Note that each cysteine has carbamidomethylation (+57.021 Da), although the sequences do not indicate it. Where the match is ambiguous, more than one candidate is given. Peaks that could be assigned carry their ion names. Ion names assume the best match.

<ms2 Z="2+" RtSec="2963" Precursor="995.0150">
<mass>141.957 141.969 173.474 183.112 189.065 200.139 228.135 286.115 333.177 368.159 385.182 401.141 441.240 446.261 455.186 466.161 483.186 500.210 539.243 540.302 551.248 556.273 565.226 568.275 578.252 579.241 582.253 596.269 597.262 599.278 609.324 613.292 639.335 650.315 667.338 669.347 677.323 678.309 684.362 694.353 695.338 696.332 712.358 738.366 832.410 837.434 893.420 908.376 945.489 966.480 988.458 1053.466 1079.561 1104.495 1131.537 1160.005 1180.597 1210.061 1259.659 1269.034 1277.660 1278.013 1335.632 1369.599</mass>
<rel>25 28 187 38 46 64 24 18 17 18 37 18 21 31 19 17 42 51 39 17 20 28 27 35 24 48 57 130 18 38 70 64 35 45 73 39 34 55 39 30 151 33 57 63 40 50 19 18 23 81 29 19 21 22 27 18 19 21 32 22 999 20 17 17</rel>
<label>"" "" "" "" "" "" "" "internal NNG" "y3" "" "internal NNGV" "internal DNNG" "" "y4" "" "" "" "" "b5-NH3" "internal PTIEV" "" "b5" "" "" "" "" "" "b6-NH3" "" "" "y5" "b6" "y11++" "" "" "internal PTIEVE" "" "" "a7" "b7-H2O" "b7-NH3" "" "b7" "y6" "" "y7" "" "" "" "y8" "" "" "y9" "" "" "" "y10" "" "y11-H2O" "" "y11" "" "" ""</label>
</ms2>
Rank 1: VLDNNGVPTIEVEYLGEK
Chance of being right: 0.99
PTMs: none | Molecular formula: C88H141N21O31 | Error: +2.6 ppm | Bond coverage: 11 of 17 | Observed mass: 1988.015 Da

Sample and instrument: The sample analysed here came from Schizosaccharomyces japonicus. Experimental condition: material: vegetative cells; genotype: parental strain (untagged); treatment: no bait (parental control); extract: streptavidin enrichment of biotinylated proteins. Proteins were digested with trypsin. Peptides were fragmented with HCD and the spectra were recorded on Orbitrap Fusion.